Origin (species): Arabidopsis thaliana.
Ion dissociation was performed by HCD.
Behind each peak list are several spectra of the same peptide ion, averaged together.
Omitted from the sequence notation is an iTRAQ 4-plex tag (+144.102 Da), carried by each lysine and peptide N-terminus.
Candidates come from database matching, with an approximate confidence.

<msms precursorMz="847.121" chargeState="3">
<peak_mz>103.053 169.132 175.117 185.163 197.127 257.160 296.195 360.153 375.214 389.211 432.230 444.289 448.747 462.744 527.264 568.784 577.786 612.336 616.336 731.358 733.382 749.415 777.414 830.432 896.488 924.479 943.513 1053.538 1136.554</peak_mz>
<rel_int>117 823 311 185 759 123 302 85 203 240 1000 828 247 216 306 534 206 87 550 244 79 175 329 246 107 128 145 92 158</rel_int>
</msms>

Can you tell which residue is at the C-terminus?
R (arginine).

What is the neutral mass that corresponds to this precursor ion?
In daltons, 2538.341, from (m/z − 1.00728) × 3.

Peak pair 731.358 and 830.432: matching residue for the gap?
Subtraction gives 99.074, which matches the residue mass of valine (V) (99.068).

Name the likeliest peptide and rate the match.
RMPTFFETFPVVLVDGDGIVR
Certainty: very high, 99%

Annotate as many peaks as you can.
[(169.132, "int. PV-28"), (175.117, "y1"), (197.127, "int. PV"), (257.160, "y2-17"), (296.195, "int. PVV"), (389.211, "b5^2+"), (444.289, "y4"), (462.744, "b6^2+"), (527.264, "b7^2+"), (568.784, "b8-18^2+"), (577.786, "b8^2+"), (612.336, "b4-18"), (616.336, "y6"), (731.358, "y7"), (749.415, "a5"), (777.414, "b5"), (830.432, "y8"), (896.488, "a6"), (924.479, "b6"), (943.513, "y9"), (1136.554, "b8-18")]

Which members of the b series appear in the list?
b5, b6, b7 and b8.